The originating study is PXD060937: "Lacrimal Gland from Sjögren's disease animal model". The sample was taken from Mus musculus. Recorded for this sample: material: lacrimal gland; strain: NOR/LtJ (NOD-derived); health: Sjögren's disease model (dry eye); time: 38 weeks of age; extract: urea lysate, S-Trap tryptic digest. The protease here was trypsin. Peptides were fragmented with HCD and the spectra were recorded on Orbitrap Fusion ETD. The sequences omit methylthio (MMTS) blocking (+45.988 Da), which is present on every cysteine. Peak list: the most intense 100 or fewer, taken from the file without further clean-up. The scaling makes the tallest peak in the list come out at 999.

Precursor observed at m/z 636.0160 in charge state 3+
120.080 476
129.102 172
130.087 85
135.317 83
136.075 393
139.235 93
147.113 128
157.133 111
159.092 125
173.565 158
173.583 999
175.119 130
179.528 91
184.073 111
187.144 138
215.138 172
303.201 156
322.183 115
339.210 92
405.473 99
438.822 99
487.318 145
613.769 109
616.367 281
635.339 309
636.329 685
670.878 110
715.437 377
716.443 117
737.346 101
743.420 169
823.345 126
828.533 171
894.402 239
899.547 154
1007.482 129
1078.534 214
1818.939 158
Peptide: GPGTSFEFALAIVEALVGK [0.90]
Chemical formula: C89H140N20O26; Mass error: +0.7 ppm; Share of listed intensity explained: 37%; Backbone bonds with an ion: 8 of 18; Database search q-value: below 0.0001; Protein: Parkinson disease protein 7 homolog (Park7, Q99LX0); Protein positions: 157-175; Observed mass: 1905.026 Da; Order taken from the database: G1-A9, A15-L16, V17-G18
Ions assigned:
120.080  imm F
129.102  y1-H2O
130.087  y1-NH3
147.113  y1
303.201  y3
487.318  y5
616.367  y6
715.437  y7
716.443  y7+i
828.533  y8
894.402  b9
899.547  y9
1007.482  b10
1078.534  b11